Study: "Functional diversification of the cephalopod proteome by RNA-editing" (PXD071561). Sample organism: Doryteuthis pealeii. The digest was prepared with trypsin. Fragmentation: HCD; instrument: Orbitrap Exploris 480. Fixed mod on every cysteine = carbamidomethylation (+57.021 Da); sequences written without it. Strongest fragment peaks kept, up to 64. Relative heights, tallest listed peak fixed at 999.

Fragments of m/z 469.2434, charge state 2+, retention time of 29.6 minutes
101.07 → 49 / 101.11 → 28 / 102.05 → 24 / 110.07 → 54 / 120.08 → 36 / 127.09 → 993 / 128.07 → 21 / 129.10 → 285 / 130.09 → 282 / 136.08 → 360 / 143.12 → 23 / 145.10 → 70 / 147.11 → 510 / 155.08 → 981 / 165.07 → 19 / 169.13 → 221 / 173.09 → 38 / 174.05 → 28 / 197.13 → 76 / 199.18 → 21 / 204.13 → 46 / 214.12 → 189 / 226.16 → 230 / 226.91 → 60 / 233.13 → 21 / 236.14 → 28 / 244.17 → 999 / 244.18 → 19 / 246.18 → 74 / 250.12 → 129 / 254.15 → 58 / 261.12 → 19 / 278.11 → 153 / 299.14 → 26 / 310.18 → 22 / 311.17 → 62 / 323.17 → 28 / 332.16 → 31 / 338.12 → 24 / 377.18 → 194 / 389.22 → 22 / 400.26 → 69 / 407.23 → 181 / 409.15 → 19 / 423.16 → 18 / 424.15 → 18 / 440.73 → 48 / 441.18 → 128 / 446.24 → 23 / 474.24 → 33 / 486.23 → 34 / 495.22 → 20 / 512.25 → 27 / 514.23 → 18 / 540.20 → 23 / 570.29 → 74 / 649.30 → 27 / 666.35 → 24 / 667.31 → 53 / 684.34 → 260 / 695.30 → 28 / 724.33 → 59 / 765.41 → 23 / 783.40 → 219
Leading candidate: GPVNYYPK
Est. probability: 99%
Mods: none | Elemental formula: C45H64N10O12 | Explained intensity: 86% | Precursor neutral mass: 936.472 Da | Order not shown by the fragments: none
Assignments: 101.11: Imm-K, 127.09: a2, 129.10: y1-18, 130.09: y1-17, 136.08: Imm-Y, 147.11: y1, 155.08: b2, 169.13: PV-28 internal, 197.13: PV internal, 214.12: VN internal, 226.16: a3, 233.13: YP-28 internal, 236.14: b3-18, 244.17: y2, 250.12: NY-28 internal, 254.15: b3, 261.12: YP internal, 278.11: NY internal, 311.17: PVN internal, 377.18: VNY internal, 389.22: y3-18, 407.23: y3, 440.73: y7^2, 441.18: NYY internal, 474.24: PVNY internal, 514.23: b5-17, 570.29: y4, 667.31: y5-17, 684.34: y5, 783.40: y6